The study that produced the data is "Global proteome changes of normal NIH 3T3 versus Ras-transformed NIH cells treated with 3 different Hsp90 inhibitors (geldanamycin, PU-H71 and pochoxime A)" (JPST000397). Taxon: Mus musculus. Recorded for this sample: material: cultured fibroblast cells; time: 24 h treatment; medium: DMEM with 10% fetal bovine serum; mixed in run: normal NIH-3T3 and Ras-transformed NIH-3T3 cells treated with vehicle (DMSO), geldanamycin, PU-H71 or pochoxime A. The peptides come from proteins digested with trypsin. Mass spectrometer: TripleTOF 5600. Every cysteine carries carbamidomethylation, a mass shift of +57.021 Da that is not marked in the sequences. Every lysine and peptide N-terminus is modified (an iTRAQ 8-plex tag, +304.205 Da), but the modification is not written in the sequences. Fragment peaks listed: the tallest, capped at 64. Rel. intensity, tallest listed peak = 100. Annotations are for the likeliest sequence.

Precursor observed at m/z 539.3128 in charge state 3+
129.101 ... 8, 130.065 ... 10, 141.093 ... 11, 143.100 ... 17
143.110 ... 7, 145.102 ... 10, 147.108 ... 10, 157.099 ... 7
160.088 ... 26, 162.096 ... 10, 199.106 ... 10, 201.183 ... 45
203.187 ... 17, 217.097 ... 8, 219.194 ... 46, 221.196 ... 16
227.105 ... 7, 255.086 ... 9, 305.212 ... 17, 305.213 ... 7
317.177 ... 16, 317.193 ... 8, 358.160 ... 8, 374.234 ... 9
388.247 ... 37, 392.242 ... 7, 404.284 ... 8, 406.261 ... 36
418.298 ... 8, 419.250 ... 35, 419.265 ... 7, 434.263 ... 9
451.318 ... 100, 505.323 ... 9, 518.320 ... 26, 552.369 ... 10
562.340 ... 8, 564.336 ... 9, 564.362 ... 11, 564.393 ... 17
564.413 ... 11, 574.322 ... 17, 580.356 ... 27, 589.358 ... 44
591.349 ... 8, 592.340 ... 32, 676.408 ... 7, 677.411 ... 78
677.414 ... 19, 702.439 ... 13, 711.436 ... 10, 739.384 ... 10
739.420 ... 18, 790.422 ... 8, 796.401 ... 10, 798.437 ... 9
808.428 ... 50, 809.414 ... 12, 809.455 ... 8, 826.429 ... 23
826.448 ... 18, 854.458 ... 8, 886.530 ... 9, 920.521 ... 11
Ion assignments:
451.318: y1 +K
580.356: y2 +E
677.414: y3 +P
406.261: b1 +T
592.340: b2 +W
826.448: b4 +FS
574.322: b2-18
808.428: b4-18
564.336: a2
305.212: whole tag
Candidate: TWFSIPEK (99%)
Calculated mass: 1614.9231 Da | Error: -4.0 ppm | Share of listed intensity explained: 29% | Cleavages seen: 6 of 7 | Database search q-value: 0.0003 | Protein: Dihydrofolate reductase (Dhfr, P00375) | Order taken from the database: F3-S4